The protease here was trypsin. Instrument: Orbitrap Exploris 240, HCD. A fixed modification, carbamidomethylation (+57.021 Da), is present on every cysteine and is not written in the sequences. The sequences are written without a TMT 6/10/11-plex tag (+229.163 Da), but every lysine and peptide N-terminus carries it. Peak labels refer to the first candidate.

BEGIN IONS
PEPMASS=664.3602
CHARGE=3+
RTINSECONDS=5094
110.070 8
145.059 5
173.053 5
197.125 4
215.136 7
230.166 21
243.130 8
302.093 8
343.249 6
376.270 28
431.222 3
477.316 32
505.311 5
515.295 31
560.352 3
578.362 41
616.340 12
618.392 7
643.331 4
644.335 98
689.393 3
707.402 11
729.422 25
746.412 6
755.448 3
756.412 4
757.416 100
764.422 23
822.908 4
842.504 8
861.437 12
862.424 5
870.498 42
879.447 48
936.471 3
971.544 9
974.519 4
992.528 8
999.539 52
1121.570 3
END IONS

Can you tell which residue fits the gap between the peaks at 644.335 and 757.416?
Measured gap 113.081 versus residue mass 113.084: a match to leucine or isoleucine (L/I).

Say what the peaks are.
376.270 -> y1 +K, 477.316 -> y2 +T, 578.362 -> y3 +T, 707.402 -> y4 +E, 764.422 -> y5 +G, 879.447 -> y6 +N(deam), 992.528 -> y7 +I, 1121.570 -> y8 +E, 343.249 -> b1 +I, 515.295 -> b3 +GD, 644.335 -> b4 +E, 757.416 -> b5 +I, 870.498 -> b6 +L, 999.539 -> b7 +E, 560.352 -> y3-H2O, 689.393 -> y4-H2O, 746.412 -> y5-H2O, 861.437 -> y6-H2O, 862.424 -> y6-NH3, 431.222 -> y6-H2O++, 974.519 -> y7-H2O, 616.340 -> a4, 729.422 -> a5, 842.504 -> a6, 971.544 -> a7, 145.059 -> int GD-CO, 173.053 -> int GD, 215.136 -> int EI-CO, 243.130 -> int EI, 302.093 -> int GDE, 230.166 -> intact tag

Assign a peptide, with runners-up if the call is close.
IGDEILEIN(deam)GETTK [99%]

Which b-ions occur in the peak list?
b1, b3, b4, b5, b6 and b7.

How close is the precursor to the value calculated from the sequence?
Using the theoretical m/z of 664.3698, one obtains an error of -14.5 ppm.